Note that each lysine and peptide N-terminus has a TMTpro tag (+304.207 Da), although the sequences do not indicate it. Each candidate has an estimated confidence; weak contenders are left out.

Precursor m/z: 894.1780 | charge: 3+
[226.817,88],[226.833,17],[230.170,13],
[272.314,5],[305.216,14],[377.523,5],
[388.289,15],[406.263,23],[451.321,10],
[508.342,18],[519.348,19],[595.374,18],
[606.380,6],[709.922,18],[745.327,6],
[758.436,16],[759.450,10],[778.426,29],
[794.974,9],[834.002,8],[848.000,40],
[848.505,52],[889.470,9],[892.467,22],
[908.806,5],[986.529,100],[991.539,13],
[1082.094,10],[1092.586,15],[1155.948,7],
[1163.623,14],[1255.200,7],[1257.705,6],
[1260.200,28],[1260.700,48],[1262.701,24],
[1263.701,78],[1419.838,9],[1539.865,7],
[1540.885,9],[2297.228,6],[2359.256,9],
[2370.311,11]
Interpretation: TISGDNVTAVKPMYSGK
Est. probability: 0.99
Other possibilities: none found
PTMs: only the fixed ones; Formula: C100[13C]21H201N23[15N]6O35S; Cleavages seen: 15 of 16; Taxon: Bdellovibrio bacteriovorus; Observed mass: 2679.512 Da; Specificity: one end was not made by the enzyme; Residues the ladder does not order: G4-D5
Peak assignments: 305.216 = cleaved tag; 406.263 = b1; 451.321 = y1; 508.342 = y2; 519.348 = b2; 595.374 = y3; 606.380 = b3; 709.922 = y7++; 758.436 = y4; 759.450 = y8++; 778.426 = b5; 794.974 = y9++; 848.000 = b11++; 848.505 = b11++ M+1; 889.470 = y5; 892.467 = b6; 986.529 = y6; 991.539 = b7; 1092.586 = b8; 1163.623 = b9; 1262.701 = b10

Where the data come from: Proteolysis was carried out with trypsin. Tandem mass spectra were obtained on Orbitrap Fusion Lumos.